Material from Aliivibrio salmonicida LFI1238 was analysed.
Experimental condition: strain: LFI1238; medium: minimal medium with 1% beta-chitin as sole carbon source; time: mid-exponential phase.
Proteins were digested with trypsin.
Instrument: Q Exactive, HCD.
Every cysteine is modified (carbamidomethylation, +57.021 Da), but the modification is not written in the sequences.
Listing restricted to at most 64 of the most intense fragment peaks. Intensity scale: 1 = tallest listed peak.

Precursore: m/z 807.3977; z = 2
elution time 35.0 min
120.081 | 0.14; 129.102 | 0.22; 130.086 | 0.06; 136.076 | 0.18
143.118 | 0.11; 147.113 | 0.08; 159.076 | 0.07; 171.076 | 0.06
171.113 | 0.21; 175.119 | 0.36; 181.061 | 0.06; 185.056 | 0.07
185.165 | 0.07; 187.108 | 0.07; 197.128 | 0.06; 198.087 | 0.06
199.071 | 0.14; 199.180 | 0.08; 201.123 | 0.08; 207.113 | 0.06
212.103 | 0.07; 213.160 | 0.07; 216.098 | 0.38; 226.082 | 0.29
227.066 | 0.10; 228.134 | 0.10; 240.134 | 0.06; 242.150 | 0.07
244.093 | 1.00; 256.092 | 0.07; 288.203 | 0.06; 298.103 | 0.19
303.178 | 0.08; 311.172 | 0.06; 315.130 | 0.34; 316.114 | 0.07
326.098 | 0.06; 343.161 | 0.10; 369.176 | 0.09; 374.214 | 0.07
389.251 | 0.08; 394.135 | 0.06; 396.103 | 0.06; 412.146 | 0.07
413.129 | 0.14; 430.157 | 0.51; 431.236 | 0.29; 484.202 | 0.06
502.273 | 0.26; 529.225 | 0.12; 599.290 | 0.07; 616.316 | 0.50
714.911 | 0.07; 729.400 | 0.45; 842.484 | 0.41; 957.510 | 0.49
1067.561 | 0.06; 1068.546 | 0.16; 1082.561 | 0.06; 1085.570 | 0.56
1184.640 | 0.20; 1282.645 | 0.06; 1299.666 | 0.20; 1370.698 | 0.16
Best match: NEADVQDLLNAGAQR
Confidence in the match: 99%
Matched intensity: 73%
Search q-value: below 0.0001
Precursor neutral mass: 1612.781 Da
Stretches of unproven order: N1-E2
Fragment annotation: 244.093 b2, 1085.570 y10, 430.157 b4, 616.316 y6, 957.510 y9, 729.400 y7, 842.484 y8, 216.098 a2, 175.119 y1, 315.130 b3, 226.082 b2-H2O, 431.236 y4, 502.273 y5, 1184.640 y11, 1299.666 y12, 298.103 b3-NH3, 1370.698 y13, 1068.546 y10-NH3, 413.129 b4-NH3, 529.225 b5, 228.134 internal VQ, 227.066 b2-NH3, 343.161 internal DVQ, 303.178 y2, 599.290 y6-NH3, 374.214 y3, 412.146 b4-H2O, 316.114 internal EAD, 1067.561 y10-H2O, 1282.645 y12-NH3